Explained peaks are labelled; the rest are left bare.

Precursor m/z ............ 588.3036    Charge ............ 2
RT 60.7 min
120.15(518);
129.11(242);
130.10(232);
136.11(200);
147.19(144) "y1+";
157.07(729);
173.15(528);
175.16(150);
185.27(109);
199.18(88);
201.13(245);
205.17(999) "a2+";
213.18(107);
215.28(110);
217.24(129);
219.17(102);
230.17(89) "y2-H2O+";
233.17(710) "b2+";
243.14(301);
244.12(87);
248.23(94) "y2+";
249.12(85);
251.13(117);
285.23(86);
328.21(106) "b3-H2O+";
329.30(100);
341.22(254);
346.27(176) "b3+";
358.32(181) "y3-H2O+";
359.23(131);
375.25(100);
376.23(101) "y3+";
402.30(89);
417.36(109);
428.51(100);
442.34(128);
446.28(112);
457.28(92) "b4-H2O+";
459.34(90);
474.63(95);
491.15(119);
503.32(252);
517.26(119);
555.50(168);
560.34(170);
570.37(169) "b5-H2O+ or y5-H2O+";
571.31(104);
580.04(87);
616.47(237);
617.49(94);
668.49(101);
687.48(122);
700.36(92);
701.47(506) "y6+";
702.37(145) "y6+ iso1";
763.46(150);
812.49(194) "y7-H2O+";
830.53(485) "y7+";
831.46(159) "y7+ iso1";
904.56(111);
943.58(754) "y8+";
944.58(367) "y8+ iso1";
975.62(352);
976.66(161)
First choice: TMLELPDQTK - almost certain
Modifications: none | Chemical formula: C50H86N12O18S | Precursor error: +1.9 ppm | Share of listed intensity explained: 41% | Cleavages seen: 6 of 9 | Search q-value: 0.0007 | Protein: Transcription elongation factor A N-terminal and central domain-containing protein 2 (TCEANC2, Q96MN5) | Position in protein: 47-56 | Protein's organism: Homo sapiens | Order taken from the database: T1-M2, L5-D7

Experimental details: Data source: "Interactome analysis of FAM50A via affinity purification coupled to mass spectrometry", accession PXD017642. The biological material was derived from Homo sapiens. Sample conditions: strain: HEK-293T/17; material: cells, whole-cell extract; extract: streptavidin affinity purification, on-bead tryptic digest. Digestion was done with trypsin. Precursors were fragmented using HCD; instrument: Orbitrap Fusion. The fragment scans are low resolution (about ±0.5 m/z).